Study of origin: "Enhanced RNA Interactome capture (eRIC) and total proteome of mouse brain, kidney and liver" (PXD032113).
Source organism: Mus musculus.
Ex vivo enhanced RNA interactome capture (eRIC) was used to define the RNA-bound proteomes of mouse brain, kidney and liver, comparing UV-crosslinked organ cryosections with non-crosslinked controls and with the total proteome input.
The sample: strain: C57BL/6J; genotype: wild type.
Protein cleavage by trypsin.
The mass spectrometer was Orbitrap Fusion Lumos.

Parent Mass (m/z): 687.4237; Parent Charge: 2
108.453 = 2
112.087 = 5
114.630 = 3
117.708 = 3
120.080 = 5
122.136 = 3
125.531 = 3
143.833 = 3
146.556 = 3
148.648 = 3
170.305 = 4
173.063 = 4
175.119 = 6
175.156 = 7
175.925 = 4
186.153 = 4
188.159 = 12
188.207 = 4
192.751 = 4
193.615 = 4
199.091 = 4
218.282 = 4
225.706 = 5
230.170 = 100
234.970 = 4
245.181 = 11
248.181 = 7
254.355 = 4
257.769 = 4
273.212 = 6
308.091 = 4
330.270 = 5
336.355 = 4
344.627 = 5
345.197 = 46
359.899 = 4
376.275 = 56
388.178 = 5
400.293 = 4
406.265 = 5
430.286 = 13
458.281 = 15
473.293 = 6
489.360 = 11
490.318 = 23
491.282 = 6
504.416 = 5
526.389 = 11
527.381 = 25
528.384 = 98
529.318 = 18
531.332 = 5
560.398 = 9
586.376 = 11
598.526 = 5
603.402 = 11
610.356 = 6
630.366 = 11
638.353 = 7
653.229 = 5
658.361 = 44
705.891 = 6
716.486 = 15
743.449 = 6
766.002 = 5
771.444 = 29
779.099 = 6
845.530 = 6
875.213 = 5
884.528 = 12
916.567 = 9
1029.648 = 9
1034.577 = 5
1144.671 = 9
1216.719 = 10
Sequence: [TMT6plex]-DLAELINK[TMT6plex]
Match probability: 99%
Theoretical neutral mass: 1372.8332 Da | Precursor error: -0.2 ppm | Bond coverage: 7 of 7 | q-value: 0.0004 | Protein match: Protein-tyrosine kinase 2-beta (Ptk2b, Q9QVP9) | Protein positions: 949-956 | Protein's organism: Mus musculus | Residues the ladder does not order: none
Ion assignments: [(230.170, "intact tag"), (345.197, "b1"), (376.275, "y1"), (430.286, "a2"), (458.281, "b2"), (473.293, "y2-17"), (490.318, "y2"), (529.318, "b3"), (586.376, "y3-17"), (603.402, "y3"), (630.366, "a4"), (658.361, "b4"), (716.486, "y4"), (743.449, "a5"), (771.444, "b5"), (845.530, "y5"), (884.528, "b6"), (916.567, "y6"), (1029.648, "y7")]